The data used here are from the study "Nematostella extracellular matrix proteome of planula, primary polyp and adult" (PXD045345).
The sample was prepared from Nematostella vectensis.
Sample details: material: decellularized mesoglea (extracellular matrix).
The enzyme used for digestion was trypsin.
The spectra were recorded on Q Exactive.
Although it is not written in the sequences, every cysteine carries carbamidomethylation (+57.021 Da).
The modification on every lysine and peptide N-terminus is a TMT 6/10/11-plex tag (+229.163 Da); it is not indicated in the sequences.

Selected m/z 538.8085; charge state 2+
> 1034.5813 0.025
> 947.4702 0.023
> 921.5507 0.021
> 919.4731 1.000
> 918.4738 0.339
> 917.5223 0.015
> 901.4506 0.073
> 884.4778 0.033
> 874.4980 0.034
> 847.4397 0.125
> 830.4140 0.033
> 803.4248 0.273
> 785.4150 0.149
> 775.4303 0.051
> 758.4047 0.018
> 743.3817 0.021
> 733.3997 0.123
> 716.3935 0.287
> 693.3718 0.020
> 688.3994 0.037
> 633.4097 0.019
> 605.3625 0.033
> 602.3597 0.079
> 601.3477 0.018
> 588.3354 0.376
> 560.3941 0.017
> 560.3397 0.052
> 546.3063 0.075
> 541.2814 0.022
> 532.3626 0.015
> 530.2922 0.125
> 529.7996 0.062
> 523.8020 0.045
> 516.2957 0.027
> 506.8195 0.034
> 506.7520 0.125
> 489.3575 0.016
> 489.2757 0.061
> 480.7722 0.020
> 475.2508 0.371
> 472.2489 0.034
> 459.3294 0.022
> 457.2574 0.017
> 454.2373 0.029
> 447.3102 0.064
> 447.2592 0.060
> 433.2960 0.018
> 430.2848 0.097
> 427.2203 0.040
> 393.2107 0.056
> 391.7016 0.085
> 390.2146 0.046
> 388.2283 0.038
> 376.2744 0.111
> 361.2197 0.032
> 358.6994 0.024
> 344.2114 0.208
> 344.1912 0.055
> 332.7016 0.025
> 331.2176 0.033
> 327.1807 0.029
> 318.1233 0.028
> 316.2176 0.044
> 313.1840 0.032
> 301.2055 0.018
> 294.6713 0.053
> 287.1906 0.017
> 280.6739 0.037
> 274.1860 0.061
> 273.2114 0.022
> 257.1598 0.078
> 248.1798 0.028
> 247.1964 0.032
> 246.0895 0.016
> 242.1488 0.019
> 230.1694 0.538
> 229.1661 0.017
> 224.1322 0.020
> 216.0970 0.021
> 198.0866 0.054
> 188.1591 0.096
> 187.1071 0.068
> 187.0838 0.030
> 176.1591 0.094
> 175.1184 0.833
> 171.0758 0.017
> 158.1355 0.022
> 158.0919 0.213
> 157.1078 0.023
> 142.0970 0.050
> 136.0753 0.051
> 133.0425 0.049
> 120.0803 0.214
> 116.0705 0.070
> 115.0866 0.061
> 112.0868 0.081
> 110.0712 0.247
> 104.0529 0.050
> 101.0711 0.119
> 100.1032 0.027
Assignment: NMIQSVR (0.99)
Molecular formula: C42[13C]4H82N13[15N]O13S
Calculated monoisotopic mass: 1075.6011 Da
Mass error: +1.2 ppm
Source protein: Histone deacetylase complex subunit SAP30 homolog (NEMVEDRAFT_v1g120884, A7SJW7)
Residues: 69-75
Taxon: Nematostella vectensis
Order not shown by the fragments: none
Annotation:
y1	175.12
tag ion	230.17
b3	588.34
b2	475.25
b4	716.39
b5	803.42
y1-NH3	158.09
b1	344.21
b5-H2O	785.42
parent-NH3²⁺	530.29
y6	733.40
immonium Q	101.07
immonium R-NH3	112.09
y5	602.36
y2-NH3	257.16
internal SV	187.11
parent-H2O²⁺	529.80
y2	274.19
y4	489.28
a2	447.26
y3-NH3	344.19
internal QS-H2O	198.09
a3	560.34
a5	775.43
immonium M	104.05
a1	316.22
a4	688.40
y4-NH3	472.25
b6-H2O	884.48
y3	361.22
y1-H2O	157.11
internal QS	216.10
internal IQ	242.15